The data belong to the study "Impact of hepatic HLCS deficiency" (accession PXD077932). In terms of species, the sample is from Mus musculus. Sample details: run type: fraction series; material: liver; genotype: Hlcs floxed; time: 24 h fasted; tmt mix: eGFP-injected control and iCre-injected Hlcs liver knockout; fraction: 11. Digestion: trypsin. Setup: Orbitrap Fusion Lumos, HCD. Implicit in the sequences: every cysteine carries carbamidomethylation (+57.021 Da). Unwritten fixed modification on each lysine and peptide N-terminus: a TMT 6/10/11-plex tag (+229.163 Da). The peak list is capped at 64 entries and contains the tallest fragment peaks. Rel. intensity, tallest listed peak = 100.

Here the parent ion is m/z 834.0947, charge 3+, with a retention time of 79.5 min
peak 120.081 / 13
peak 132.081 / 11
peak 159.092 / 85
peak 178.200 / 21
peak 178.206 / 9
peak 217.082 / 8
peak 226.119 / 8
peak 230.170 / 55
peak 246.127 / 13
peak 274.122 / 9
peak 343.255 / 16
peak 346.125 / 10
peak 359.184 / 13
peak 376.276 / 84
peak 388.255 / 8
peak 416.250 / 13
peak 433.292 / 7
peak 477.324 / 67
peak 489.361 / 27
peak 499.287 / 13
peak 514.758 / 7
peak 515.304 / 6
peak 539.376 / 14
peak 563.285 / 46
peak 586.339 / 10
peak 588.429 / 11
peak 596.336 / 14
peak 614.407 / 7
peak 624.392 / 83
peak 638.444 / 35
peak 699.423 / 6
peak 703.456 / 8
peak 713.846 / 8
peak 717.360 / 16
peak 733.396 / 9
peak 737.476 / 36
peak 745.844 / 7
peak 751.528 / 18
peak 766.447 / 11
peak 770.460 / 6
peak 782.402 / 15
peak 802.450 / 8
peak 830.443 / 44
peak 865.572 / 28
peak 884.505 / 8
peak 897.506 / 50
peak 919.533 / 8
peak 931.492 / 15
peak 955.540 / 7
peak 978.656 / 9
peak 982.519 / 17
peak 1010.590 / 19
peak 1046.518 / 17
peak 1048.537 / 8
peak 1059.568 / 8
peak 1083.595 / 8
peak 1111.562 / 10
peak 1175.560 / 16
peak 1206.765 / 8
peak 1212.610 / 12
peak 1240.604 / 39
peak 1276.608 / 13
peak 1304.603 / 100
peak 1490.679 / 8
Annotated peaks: immonium F 120.081, immonium W 159.092, int. TD 217.082, tag ion 230.170, int. LC-CO 246.127, int. LC 274.122, int. TDE 346.125, y1 376.276, a1 388.255, b1 416.250, y2 477.324, b2-CH4SO 499.287, b2 563.285, b3-CH4SO 596.336, y3 624.392, b4 717.360, y4 737.476, b5-CH4SO 766.447, a5 802.450, b5 830.443, y5 897.506, b6 931.492, b7-CH4SO 982.519, y6 1010.590, b7 1046.518, b8-CH4SO 1111.562, b8 1175.560, b9-CH4SO 1240.604, a9 1276.608, b9 1304.603, b10 1490.679
Ranked matches:
#1 WM[+15.9949]PGITDEEWLCLFTK (0.99)
Share of listed intensity explained: 71%
Species: Mus musculus
Measured neutral mass: 2499.262 Da